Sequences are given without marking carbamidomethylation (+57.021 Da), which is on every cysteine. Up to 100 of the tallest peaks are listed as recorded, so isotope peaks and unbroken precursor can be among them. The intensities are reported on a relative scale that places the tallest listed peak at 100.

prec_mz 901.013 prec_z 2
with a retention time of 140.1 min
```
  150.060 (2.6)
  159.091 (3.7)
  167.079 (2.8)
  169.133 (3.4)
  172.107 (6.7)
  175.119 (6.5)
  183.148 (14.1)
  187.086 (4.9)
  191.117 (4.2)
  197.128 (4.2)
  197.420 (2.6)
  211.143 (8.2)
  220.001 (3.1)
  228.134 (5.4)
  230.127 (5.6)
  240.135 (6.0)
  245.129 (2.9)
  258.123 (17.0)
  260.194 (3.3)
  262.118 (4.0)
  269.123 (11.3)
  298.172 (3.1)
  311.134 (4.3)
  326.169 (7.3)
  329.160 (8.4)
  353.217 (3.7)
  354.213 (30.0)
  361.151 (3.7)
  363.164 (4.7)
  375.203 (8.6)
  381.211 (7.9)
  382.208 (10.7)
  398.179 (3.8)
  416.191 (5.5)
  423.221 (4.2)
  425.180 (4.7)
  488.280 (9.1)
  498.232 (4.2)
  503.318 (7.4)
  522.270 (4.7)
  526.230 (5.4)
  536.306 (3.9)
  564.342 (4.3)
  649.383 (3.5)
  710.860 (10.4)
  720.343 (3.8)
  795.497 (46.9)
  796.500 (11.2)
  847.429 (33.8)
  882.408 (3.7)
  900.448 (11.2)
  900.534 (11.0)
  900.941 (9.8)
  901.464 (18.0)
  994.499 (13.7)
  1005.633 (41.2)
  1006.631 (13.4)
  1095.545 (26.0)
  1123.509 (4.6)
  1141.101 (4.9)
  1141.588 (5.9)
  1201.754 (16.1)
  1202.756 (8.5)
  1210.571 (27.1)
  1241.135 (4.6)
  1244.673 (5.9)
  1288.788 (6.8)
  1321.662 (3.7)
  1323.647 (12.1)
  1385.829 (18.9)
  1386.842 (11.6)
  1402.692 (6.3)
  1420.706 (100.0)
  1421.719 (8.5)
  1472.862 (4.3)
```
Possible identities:
#1 AWASPSPVPLPPDLLLK | 0.99
Modifications: none | Theoretical neutral mass: 1800.0186 Da | Cleavages seen: 8 of 16 | Protein's organism: Homo sapiens | Precursor neutral mass: 1800.011 Da
Explained peaks: [(159.091, "Imm-W"), (230.127, "a2"), (258.123, "b2"), (260.194, "y2"), (326.169, "internal-PDL"), (329.160, "b3"), (381.211, "internal-PSPV"), (398.179, "b4-H2O"), (416.191, "b4"), (423.221, "internal-LPPD"), (503.318, "y9++"), (536.306, "internal-PPDLL"), (795.497, "y7"), (796.500, "y7 M+1"), (1005.633, "y9"), (1006.631, "y9 M+1"), (1201.754, "y11"), (1202.756, "y11 M+1"), (1288.788, "y12"), (1385.829, "y13"), (1386.842, "y13 M+1"), (1472.862, "y14")]

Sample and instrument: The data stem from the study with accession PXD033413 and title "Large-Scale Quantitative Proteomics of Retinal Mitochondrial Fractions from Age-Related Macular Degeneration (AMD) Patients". Material from Homo sapiens was analysed. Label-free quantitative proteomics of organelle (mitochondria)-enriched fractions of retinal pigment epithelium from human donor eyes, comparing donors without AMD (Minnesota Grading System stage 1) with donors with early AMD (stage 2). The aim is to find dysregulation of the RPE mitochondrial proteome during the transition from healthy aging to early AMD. Recorded for this sample: material: retinal pigment epithelium, organelle-enriched fraction; clinical group: no AMD (Minnesota Grading System stage 1). The protein sample was treated with trypsin for digestion. Acquisition was done on Orbitrap Fusion Lumos.